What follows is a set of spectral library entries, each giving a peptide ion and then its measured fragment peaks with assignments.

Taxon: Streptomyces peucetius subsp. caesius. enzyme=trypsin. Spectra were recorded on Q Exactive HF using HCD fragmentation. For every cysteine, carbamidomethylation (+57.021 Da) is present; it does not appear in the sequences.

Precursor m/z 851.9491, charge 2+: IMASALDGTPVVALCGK
120.081 28%
129.103 43% (y1-H2O)
130.066 18%
130.086 18% (y1-NH3)
136.076 25%
147.113 21% (y1)
159.076 15% (internal AS)
159.092 32%
169.098 15%
169.134 69%
171.150 13%
175.120 30%
185.129 16% (internal AL)
199.181 12%
203.085 13% (internal MA)
204.135 17% (y2)
205.065 15%
212.103 23%
217.137 73% (a2)
224.809 13%
226.118 12%
227.175 16%
229.118 15% (internal LD)
232.140 12%
242.151 13%
245.132 68% (b2)
254.149 26%
270.109 17%
271.147 13%
296.198 13% (internal PVV)
316.169 24% (b3)
325.188 13%
329.156 13%
343.144 23%
343.198 15% (internal ASAL)
355.198 15% (internal GTPV)
361.154 17% (internal MASA)
364.165 58% (y3)
367.235 23% (internal PVVA)
383.193 12%
385.189 21% (b4-H2O)
387.188 17% (internal SALD)
390.212 13%
416.179 14%
446.245 12% (a5)
456.230 18% (b5-H2O)
474.238 21% (b5)
477.252 39% (y4)
548.286 44% (y5)
553.272 27%
617.343 29%
647.355 37% (y6)
681.333 12%
810.367 31%
843.477 100% (y8)
864.473 13%
996.456 20%
1001.545 48% (y10)
1116.575 66% (y11)
1165.600 15%
1229.670 29%
1230.654 15%
1387.711 18%
1388.741 12%
Match probability: 99%

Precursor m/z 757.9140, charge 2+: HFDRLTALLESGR
110.072 59% (Imm-H)
120.081 16% (Imm-F)
129.102 15%
133.044 7%
141.066 15%
143.118 8%
145.712 7%
147.113 7%
155.081 10%
158.093 18% (y1-NH3)
159.077 24%
171.112 8%
175.119 43% (y1)
186.088 8%
187.072 62%
199.107 19%
200.140 25%
227.102 24%
240.171 12%
257.141 15% (a2)
268.164 10%
273.120 11%
283.106 7%
285.135 24% (b2)
301.115 100%
301.513 39%
319.173 55% (y3)
369.176 16%
381.213 17%
386.203 33%
415.201 8%
437.747 9%
494.262 14%
511.261 7%
519.054 7%
556.264 8% (b4)
558.332 54% (y10^2)
577.305 8%
598.829 15% (b10^2)
607.309 99%
617.273 8%
689.869 7%
727.886 11%
735.900 11%
740.381 16%
745.421 10% (y7)
748.904 13% (p-H2O^2)
749.397 51% (p-NH3^2)
846.469 16% (y8)
856.454 9%
868.517 10%
874.464 81%
875.479 34%
928.488 17%
954.499 8%
958.405 9%
959.558 17% (y9)
1100.559 58%
1168.645 8%
1196.631 25%
1213.663 22% (y11-NH3)
1239.670 10%
1358.719 15%
1360.736 14% (y12-NH3)
Match probability: 90%

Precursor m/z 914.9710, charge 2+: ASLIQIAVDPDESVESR
129.102 2%
136.076 6%
143.118 5%
159.077 2% (b2)
175.119 6% (y1)
185.128 2% (internal IA)
197.129 2%
199.180 5% (internal LI-CO)
201.123 3% (internal SL)
214.155 4% (internal IQ-CO)
226.119 2%
226.156 3%
227.175 3% (internal LI)
242.150 15% (internal IQ)
254.150 38% (b3-H2O)
262.151 12% (y2)
272.161 19% (b3)
282.145 2%
293.113 3%
296.197 3% (internal SLI-H2O)
301.518 2%
313.188 5% (internal QIA)
314.207 2% (internal SLI)
340.222 2%
355.236 8% (internal LIQ)
357.250 9% (a4)
367.236 4% (b4-H2O)
382.209 4%
383.193 2% (internal AVDP)
385.245 13% (b4)
391.193 3% (y3)
400.218 4%
424.256 5%
426.271 2% (internal IQIA)
442.266 3% (internal SLIQ)
456.280 3%
468.282 2%
473.285 3%
478.268 3%
482.226 5%
485.308 3% (a5)
495.292 6% (b5-H2O)
496.280 4% (b5-NH3)
513.304 7% (b5)
537.340 2%
546.219 3%
577.294 6% (y5)
584.341 2%
608.378 3% (b6-H2O)
626.395 5%
697.428 3% (b7)
706.336 16% (y6)
918.417 100% (y8)
924.931 2%
1012.533 2%
1013.537 3%
1033.446 23% (y9)
1101.554 2%
1132.513 17% (y10)
1203.550 42% (y11)
1316.635 20% (y12)
1426.671 2% (y13-H2O)
1427.673 7% (y13-NH3)
1444.689 7% (y13)
Match probability: 99%

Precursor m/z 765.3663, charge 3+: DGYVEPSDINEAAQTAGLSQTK
159.113 13%
175.120 11%
201.123 8% (internal LS)
203.122 9%
212.103 7%
213.160 7%
216.098 7% (internal SQ)
224.082 18%
226.083 7% (internal NE-H2O)
229.118 13% (internal VE)
231.116 12%
244.093 14% (internal NE)
248.161 16% (y2)
282.109 9% (internal PSD-H2O)
286.141 8%
291.098 7%
300.119 30% (internal PSD)
301.502 8%
308.125 9% (a3)
315.130 12% (internal NEA)
317.145 7% (internal SQT)
336.120 100% (b3)
344.146 6%
358.211 6% (y3-H2O)
359.194 12% (y3-NH3)
385.208 15%
411.150 18%
413.203 14% (internal VEPS)
419.153 6%
420.143 6%
435.188 24% (b4)
463.250 49% (y4)
510.222 6%
527.245 11% (internal PSDIN)
536.236 12% (a5)
564.233 18% (b5)
576.326 14%
633.358 63% (y6)
639.271 10%
656.289 23% (internal PSDINE)
704.394 46% (y7)
727.320 9%
756.406 22%
767.323 7%
801.450 10%
805.439 41% (y8)
857.416 6% (y17-NH3^2)
900.509 7%
912.399 6%
915.483 8% (y9-H2O)
916.486 11%
917.471 9%
933.504 16% (y9)
934.496 10%
976.428 8% (b9)
986.532 8% (y10-H2O)
1001.559 10%
1004.538 21% (y10)
1011.471 7%
1029.521 8%
1057.567 8% (y11-H2O)
1075.577 16% (y11)
1086.549 11%
1318.646 9%
Match probability: 99%